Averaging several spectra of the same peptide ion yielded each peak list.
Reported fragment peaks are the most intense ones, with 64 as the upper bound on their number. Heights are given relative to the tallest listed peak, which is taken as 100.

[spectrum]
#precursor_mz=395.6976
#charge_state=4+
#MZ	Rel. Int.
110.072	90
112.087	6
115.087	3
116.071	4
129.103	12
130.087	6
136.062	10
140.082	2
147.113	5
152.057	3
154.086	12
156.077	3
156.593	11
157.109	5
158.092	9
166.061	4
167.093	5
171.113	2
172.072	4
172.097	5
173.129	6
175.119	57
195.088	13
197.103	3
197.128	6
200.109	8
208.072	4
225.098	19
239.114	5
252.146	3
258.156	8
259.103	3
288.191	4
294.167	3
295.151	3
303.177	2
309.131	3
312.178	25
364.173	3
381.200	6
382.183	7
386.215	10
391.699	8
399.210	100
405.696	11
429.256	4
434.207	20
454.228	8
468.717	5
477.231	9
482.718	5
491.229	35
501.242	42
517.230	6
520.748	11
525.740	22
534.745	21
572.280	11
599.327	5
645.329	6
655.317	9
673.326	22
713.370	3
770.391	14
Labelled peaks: 399.210 -> y3, 110.072 -> imm. H, 175.119 -> y1, 501.242 -> b4, 491.229 -> b9^2, 312.178 -> y2, 673.326 -> b6, 525.740 -> b10-18^2, 534.745 -> b10^2, 434.207 -> b8^2, 225.098 -> internal-SH, 770.391 -> y7, 195.088 -> internal-HG, 156.593 -> y2^2, 572.280 -> b5, 405.696 -> b7^2, 386.215 -> b3, 655.317 -> b6-18, 158.092 -> y1-17, 454.228 -> y8^2, 258.156 -> b2, 200.109 -> y3^2, 382.183 -> y3-17, 112.087 -> imm. R-17, 381.200 -> y3-18, 645.329 -> a6, 239.114 -> internal-TH, 482.718 -> b9-17^2, 157.109 -> y1-18, 167.093 -> internal-HG-28, 599.327 -> y5, 172.072 -> internal-GN, 259.103 -> internal-GNS, 295.151 -> y2-17, 197.103 -> internal-SH-28, 294.167 -> y2-18, 713.370 -> y6, 309.131 -> internal-HGN
Matches: {"RTQDATHGNSLSHR": 0.99}
Calculated monoisotopic mass: 1578.7611 Da
Intensity explained: 82%
Cleavages seen: 12 of 13
Organism: Escherichia coli

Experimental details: Taxon: Escherichia coli. Fragmented using HCD.